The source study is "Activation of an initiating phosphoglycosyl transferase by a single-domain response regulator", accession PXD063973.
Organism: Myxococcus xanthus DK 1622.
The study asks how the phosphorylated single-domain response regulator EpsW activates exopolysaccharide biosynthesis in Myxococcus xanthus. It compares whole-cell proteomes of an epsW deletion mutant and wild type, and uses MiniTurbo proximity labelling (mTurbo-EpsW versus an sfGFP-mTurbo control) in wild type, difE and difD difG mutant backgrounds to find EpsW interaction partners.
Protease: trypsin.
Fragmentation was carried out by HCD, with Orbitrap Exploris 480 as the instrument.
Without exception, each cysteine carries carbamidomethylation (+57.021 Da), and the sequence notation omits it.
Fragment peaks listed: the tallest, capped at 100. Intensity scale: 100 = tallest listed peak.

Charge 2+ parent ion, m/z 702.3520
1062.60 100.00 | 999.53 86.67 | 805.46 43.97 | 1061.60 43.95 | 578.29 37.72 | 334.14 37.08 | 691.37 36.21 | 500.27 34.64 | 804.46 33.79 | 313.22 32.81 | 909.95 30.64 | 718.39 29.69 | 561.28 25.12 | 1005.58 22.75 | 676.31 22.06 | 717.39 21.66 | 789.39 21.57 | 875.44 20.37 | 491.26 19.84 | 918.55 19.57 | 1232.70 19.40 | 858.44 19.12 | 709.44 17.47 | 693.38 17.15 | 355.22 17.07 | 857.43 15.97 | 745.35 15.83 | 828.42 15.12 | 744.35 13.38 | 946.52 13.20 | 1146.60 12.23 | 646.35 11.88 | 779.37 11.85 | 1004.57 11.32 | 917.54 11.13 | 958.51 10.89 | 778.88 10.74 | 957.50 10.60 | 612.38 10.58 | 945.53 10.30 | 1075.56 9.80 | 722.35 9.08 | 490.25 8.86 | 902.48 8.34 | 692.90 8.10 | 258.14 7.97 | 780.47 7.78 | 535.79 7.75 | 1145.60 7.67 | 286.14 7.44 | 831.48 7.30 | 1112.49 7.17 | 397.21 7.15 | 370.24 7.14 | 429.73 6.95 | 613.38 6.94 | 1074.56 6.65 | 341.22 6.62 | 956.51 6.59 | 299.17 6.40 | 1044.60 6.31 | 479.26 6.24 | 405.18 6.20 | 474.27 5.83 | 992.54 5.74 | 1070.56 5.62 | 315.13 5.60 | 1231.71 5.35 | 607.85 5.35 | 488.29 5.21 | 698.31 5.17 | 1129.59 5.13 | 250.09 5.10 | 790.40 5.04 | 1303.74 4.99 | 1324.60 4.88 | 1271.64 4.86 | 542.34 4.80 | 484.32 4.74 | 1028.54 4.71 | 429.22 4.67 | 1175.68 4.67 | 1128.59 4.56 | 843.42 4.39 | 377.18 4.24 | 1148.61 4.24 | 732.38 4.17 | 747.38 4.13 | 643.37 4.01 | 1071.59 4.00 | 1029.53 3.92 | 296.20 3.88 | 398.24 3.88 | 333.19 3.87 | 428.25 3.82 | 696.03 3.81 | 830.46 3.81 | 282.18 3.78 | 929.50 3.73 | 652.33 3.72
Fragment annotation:
282.18: int APL
334.14: b3
377.18: a4
397.21: int LDAP
405.18: b4
490.25: y4
491.26: y9-H2O(2+)
500.27: y9(2+)
535.79: y10(2+)
561.28: y5
676.31: y6
789.39: y7
843.42: b8
902.48: y8
999.53: y9
1070.56: y10
Peptide call: ADFAPLLDAPSMR
Conf.: 99%
Alternative assignments: none found
Formula: C62H98N16O19S; Error: -1.5 ppm; Intensity explained: 23%; Backbone bonds with an ion: 7 of 12; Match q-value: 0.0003; Taxon: Myxococcus xanthus; Precursor neutral mass: 1402.689 Da; Order taken from the database: A1-F3, P10-R13